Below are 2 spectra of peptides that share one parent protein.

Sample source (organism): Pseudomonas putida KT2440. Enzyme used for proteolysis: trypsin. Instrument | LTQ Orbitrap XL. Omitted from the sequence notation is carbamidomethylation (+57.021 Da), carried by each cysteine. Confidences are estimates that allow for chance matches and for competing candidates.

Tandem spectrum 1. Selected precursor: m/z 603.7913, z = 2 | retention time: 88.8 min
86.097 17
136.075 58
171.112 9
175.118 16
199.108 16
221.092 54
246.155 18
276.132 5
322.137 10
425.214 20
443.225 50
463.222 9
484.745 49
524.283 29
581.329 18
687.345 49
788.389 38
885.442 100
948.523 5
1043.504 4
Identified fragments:
175.12	y1 +R
425.21	y3 +YS
524.28	y4 +V
687.35	y5 +Y
788.39	y6 +T
885.44	y7 +P
443.23	y7(2+)
1043.50	y9 +GT
221.09	b2 +YG
322.14	b3 +T
484.75	y8-18(2+)
171.11	internal TP-28
199.11	internal TP
136.08	Imm-Y
Rank 1: YGTPTYVYSR
Probability: 99%

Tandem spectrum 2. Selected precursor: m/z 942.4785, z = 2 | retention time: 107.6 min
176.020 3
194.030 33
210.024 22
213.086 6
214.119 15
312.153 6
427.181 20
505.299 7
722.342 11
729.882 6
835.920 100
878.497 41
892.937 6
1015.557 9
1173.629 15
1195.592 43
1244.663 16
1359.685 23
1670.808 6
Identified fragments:
505.30	y5
878.50	y8 +PYI
1015.56	y9 +H
1173.63	y11 +GT
1244.66	y12 +A
1359.69	y13 +D
729.88	y14(2+) +V
835.92	y16(2+) +PD
892.94	y17(2+) +N
214.12	b2 +VN
213.09	internal PD
312.15	internal PDV
427.18	internal PDVD
Rank 1: VNPDVDAGTHPYISTGLK
Probability: 99%

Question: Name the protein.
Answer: Diaminopimelate decarboxylase (lysA-II, Q88CF4).

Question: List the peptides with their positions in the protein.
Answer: YGTPTYVYSR (25-34), VNPDVDAGTHPYISTGLK (150-167).

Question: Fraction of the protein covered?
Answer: The protein has 415 residues and they cover 28 of them (7%).